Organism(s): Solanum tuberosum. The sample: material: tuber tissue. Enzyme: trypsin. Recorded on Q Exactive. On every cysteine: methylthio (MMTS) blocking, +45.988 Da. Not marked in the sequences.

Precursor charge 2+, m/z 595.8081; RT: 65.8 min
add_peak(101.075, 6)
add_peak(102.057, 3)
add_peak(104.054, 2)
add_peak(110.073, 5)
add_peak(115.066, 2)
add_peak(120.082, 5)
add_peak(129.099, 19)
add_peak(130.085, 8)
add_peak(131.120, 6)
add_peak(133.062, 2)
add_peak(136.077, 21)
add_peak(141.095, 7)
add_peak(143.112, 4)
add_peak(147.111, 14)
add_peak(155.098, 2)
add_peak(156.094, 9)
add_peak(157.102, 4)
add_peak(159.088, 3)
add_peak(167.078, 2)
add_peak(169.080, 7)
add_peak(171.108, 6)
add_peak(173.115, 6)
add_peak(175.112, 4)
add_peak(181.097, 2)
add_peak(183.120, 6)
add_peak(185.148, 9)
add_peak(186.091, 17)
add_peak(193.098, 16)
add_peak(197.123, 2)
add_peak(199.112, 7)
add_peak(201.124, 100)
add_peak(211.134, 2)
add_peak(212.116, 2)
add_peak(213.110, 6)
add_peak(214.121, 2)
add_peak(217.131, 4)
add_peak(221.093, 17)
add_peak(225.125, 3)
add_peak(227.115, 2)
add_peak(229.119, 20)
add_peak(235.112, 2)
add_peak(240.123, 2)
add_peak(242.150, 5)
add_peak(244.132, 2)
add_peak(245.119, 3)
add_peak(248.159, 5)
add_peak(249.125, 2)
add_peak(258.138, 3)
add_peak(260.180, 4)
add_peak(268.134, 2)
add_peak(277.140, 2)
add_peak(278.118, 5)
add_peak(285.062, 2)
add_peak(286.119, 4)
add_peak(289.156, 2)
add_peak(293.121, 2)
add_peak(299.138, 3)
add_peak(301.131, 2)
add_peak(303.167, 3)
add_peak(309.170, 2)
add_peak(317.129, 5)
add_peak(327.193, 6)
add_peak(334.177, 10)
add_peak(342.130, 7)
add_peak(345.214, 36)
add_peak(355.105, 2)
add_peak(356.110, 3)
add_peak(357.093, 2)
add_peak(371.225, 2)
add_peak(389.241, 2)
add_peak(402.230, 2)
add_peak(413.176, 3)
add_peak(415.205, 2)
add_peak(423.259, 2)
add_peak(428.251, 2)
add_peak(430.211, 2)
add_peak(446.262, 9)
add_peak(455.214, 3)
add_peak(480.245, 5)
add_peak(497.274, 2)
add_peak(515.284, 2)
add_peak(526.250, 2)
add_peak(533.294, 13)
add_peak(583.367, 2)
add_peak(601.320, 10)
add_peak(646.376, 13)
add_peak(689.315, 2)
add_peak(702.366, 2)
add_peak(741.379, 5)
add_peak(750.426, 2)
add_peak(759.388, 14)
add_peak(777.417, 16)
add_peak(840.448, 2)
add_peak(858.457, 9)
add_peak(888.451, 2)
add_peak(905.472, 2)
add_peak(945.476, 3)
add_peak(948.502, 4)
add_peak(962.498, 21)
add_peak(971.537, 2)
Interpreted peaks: 147.111 = y1 +K; 248.159 = y2 +T; 345.214 = y3 +P; 446.262 = y4 +T; 533.294 = y5 +S; 646.376 = y6 +L; 777.417 = y7 +M; 905.472 = y8 +Q; 962.498 = y9 +G; 229.119 = b2 +DI; 130.085 = y1-17; 428.251 = y4-18; 515.284 = y5-18; 888.451 = y8-17; 945.476 = y9-17; 268.134 = b3-18; 201.124 = a2; 317.129 = int GQM; 430.211 = int IGQM; 104.054 = immonium M
Leading candidate: DIGQMLSTPTK - 99%
PTMs: none | Molecular formula: C50H87N13O18S | Mass error: +0.3 ppm | Bond coverage: 9 of 10 | Precursor neutral mass: 1189.602 Da